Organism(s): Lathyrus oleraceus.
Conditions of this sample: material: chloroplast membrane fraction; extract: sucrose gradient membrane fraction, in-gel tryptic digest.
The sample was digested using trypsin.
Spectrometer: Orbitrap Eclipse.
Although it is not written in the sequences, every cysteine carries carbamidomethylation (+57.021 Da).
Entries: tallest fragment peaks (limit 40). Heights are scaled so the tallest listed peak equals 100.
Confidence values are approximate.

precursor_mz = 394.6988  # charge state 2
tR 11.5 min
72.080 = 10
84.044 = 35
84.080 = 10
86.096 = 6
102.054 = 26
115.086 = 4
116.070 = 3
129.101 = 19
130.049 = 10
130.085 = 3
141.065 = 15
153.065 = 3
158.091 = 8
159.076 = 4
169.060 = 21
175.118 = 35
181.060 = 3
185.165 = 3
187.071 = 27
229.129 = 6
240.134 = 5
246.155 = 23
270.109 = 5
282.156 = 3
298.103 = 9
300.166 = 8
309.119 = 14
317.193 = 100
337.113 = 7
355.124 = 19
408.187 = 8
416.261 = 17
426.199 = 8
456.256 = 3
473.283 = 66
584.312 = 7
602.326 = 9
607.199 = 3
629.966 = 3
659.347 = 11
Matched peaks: 175.118 y1 +R; 246.155 y2 +A; 317.193 y3 +A; 416.261 y4 +V; 473.283 y5 +G; 602.326 y6 +E; 659.347 y7 +G; 187.071 b2 +EG; 158.091 y1-NH3; 229.129 y2-NH3; 300.166 y3-NH3; 456.256 y5-NH3; 584.312 y6-H2O; 169.060 b2-H2O; 298.103 b3-H2O; 355.124 b4-H2O; 102.054 a1; 159.076 a2; 72.080 V immonium; 84.044 E-H2O immonium
Shortlist:
  EGEGVAAR 99%
Molecular formula: C31H53N11O13
Monoisotopic mass: 787.3824 Da
Error: +0.8 ppm
Explained intensity: 77%
Backbone bonds with an ion: 7 of 7
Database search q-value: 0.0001
Measured neutral mass: 787.383 Da
Order not fixed by the main ion series: none